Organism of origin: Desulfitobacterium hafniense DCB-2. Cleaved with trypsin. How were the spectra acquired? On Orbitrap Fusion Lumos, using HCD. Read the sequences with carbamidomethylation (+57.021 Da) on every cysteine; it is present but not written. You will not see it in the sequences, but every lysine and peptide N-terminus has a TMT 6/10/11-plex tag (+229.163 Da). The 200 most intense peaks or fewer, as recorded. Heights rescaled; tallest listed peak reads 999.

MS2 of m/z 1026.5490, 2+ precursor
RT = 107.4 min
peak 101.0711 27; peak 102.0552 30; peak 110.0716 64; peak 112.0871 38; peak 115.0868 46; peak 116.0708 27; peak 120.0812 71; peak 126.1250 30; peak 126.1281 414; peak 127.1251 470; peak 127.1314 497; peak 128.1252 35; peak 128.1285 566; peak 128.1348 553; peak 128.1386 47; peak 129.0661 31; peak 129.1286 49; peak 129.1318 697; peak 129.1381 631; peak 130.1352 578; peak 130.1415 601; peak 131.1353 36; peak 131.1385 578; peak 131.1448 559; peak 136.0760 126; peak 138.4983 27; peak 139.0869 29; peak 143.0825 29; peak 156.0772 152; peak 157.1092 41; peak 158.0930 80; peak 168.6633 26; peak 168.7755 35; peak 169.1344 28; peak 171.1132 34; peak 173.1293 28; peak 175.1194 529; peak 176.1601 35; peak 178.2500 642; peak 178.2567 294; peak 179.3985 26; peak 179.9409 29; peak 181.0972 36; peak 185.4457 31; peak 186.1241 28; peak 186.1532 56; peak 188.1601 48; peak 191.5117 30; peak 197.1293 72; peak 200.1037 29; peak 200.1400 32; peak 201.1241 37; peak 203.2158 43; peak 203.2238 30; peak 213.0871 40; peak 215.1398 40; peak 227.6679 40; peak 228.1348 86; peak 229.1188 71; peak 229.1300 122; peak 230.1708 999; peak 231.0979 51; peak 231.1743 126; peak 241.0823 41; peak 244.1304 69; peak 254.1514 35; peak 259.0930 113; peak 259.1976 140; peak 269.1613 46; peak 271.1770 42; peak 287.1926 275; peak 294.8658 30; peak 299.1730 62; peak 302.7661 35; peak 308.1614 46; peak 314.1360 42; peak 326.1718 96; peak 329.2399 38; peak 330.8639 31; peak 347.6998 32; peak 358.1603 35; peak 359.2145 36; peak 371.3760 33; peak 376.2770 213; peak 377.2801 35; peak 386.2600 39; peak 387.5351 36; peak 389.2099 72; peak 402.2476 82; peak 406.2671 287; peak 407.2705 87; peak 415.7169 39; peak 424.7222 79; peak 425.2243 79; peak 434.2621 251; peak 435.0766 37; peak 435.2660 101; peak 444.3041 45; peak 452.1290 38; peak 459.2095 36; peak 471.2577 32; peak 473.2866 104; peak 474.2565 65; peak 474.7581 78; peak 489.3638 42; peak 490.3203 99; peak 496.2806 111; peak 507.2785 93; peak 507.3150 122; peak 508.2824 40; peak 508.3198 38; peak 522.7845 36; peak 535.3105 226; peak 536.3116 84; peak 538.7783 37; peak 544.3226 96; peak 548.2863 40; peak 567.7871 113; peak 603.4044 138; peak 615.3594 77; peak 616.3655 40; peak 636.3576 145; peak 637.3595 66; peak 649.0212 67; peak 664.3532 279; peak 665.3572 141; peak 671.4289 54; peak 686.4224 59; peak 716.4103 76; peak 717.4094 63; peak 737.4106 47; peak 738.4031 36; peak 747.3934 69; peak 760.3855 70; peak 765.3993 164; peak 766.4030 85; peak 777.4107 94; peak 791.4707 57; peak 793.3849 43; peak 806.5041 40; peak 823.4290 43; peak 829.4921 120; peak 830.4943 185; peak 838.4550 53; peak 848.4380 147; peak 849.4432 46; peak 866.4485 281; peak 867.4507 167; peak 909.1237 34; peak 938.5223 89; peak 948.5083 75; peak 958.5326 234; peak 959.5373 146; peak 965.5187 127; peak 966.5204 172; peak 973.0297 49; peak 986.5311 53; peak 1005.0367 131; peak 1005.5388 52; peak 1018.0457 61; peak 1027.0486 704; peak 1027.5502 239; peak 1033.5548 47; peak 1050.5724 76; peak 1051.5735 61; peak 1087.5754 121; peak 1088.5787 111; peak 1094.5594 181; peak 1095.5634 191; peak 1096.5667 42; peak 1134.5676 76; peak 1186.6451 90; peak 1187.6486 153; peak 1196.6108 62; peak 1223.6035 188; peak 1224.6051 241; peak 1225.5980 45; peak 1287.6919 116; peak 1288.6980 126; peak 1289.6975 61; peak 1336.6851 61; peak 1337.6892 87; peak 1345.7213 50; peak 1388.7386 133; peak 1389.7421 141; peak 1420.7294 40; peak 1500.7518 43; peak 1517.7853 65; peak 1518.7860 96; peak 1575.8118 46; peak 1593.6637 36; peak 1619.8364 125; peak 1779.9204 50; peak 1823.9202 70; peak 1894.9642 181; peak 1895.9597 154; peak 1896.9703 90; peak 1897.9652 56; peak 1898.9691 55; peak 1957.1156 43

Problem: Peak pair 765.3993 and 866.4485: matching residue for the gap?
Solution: The spacing comes out at 101.0492. That corresponds to threonine (T), residue mass 101.0477.

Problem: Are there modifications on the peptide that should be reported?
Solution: No modifications to list.

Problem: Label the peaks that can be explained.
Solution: 102.0552 imm E | 112.0871 imm R-NH3 | 120.0812 imm F | 126.1250 reporter | 126.1281 reporter | 127.1251 reporter | 127.1314 reporter | 128.1252 reporter | 128.1285 reporter | 128.1348 reporter | 128.1386 reporter | 129.1286 reporter | 129.1318 reporter | 129.1381 reporter | 130.1352 reporter | 130.1415 reporter | 131.1353 reporter | 131.1385 reporter | 131.1448 reporter | 157.1092 y1-H2O | 158.0930 y1-NH3 | 175.1194 y1 | 200.1037 AAG internal | 228.1348 AGV internal | 229.1300 y2-NH3 | 230.1708 tag ion | 231.1743 tag ion+i | 244.1304 TAA internal | 259.1976 a1 | 287.1926 b1 | 299.1730 AAGV internal | 358.1603 VEE internal | 402.2476 y4 | 406.2671 a2 | 407.2705 a2+i | 434.2621 b2 | 435.2660 b2+i | 459.2095 TVEE internal | 471.2577 y10-NH3^2 | 473.2866 y5 | 507.3150 a3 | 508.3198 a3+i | 535.3105 b3 | 536.3116 b3+i | 544.3226 y6 | 615.3594 y7 | 616.3655 y7+i | 636.3576 a4 | 637.3595 a4+i | 664.3532 b4 | 665.3572 b4+i | 716.4103 y8 | 717.4094 y8+i | 737.4106 a5 | 747.3934 b5-H2O | 765.3993 b5 | 766.4030 b5+i | 829.4921 y9 | 838.4550 a6 | 848.4380 b6-H2O | 849.4432 b6-H2O+i | 866.4485 b6 | 867.4507 b6+i | 958.5326 y10 | 959.5373 y10+i | 965.5187 b7 | 1087.5754 y11 | 1088.5787 y11+i | 1094.5594 b8 | 1095.5634 b8+i | 1096.5667 b8+2i | 1186.6451 y12 | 1223.6035 b9 | 1224.6051 b9+i | 1225.5980 b9+2i | 1287.6919 y13 | 1288.6980 y13+i | 1289.6975 y13+2i | 1336.6851 b10 | 1337.6892 b10+i | 1388.7386 y14 | 1389.7421 y14+i | 1500.7518 y15-NH3 | 1517.7853 y15 | 1518.7860 y15+i

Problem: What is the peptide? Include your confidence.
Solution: GFTETTVEEITAAAGVAR
Reliability: secure

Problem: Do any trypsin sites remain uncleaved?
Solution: The peptide contains none.

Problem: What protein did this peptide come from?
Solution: Transcriptional regulator, TetR family (Dhaf_4242, B8FUH9), residues 27 to 44.

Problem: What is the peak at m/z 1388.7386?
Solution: At m/z 1388.7386: y14, corresponding to the last 14 residues (TTVEEITAAAGVAR), charge 1+.